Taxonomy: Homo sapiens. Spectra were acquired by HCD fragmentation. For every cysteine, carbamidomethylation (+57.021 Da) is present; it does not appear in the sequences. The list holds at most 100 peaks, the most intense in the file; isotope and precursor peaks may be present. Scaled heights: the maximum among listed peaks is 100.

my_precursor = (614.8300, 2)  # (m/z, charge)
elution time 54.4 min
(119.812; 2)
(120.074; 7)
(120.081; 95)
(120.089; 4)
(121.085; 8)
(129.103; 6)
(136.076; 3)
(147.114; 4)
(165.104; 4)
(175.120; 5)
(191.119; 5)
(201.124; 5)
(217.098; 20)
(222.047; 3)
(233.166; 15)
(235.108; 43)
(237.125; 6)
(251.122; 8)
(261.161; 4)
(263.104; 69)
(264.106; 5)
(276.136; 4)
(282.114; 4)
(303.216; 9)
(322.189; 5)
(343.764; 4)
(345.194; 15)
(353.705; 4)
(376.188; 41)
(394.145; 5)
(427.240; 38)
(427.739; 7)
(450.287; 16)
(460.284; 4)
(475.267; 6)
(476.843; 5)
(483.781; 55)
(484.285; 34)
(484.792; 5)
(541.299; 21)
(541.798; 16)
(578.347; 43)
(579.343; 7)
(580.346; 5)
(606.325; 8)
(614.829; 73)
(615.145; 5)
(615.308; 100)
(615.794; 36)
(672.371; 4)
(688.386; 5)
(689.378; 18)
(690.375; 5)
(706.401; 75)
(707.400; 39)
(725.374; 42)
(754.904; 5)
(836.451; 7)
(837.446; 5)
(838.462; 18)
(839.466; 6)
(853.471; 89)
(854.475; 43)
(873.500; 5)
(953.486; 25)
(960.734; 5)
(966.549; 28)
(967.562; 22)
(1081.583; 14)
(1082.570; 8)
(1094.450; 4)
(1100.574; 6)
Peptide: FDLFQQFRK
Confidence: confident, 99%
Mods: none | Chemical formula: C59H85N15O14 | Theoretical neutral mass: 1227.6400 Da | Error: +4.4 ppm | Matched intensity: 69% | Bond coverage: 8 of 8 | Order not fixed by the main ion series: none
Fragment ions:
mz,ion
147.114,y1+
303.216,y2+
450.287,y3+
578.347,y4+
706.401,y5+
353.705,y5++
853.471,y6+
427.240,y6++
966.549,y7+
483.781,y7++
1081.583,y8+
541.299,y8++
263.104,b2+
376.188,b3+
129.103,y1-H2O+
689.378,y5-NH3+
345.194,y5-NH3++
836.451,y6-NH3+
475.267,y7-NH3++
235.108,a2+
606.325,parent-NH3++
614.829,parent++
233.166,int(LF-CO)
261.161,int(LF)
276.136,int(FQ)
120.081,imm F
121.085,imm F 13C
264.106,b2+ 13C
427.739,y6++ 13C
484.285,y7++ 13C
541.798,y8++ 13C
707.400,y5+ 13C
854.475,y6+ 13C